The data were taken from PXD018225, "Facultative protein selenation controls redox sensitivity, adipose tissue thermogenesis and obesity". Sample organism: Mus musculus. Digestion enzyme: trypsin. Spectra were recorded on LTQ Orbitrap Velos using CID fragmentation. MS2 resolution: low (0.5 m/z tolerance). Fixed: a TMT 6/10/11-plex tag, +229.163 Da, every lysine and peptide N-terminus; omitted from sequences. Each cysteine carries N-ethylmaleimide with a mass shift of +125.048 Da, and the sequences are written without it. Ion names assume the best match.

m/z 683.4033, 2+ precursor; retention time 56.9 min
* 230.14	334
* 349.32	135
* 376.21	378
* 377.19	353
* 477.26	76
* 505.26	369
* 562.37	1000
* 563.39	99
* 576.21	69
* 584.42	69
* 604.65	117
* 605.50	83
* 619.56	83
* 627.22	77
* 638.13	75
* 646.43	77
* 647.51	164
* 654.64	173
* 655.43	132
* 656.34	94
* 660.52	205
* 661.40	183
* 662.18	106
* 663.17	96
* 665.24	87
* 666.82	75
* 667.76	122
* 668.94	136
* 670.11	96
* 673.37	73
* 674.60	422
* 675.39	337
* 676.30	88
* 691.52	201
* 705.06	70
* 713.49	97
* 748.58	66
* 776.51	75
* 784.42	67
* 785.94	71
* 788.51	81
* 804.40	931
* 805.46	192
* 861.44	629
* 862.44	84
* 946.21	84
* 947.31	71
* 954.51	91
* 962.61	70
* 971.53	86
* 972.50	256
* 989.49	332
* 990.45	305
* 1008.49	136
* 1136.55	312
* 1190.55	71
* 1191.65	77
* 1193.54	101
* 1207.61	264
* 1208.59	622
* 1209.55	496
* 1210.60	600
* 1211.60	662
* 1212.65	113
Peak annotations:
349.32 a1
376.21 y1
477.26 a2
505.26 b2
562.37 y2 or b3
673.37 y3-H2O
674.60 parent-H2O++
691.52 y3
804.40 y4
805.46 y4 13C
861.44 y5
862.44 y5 13C
971.53 y6-H2O
972.50 b6-H2O or y6-NH3
989.49 y6
Call: FQGLEWK
How sure: 99%
Modified residues: only the fixed ones
Monoisotopic mass: 1364.7858 Da
Share of listed intensity explained: 39%
Cleavages seen: 5 of 6
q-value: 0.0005
Source protein: ATP-binding cassette sub-family B member 6 (Abcb6, Q9DC29)
Residues: 483-489
Observed mass: 1364.792 Da
Stretches of unproven order: E5-W6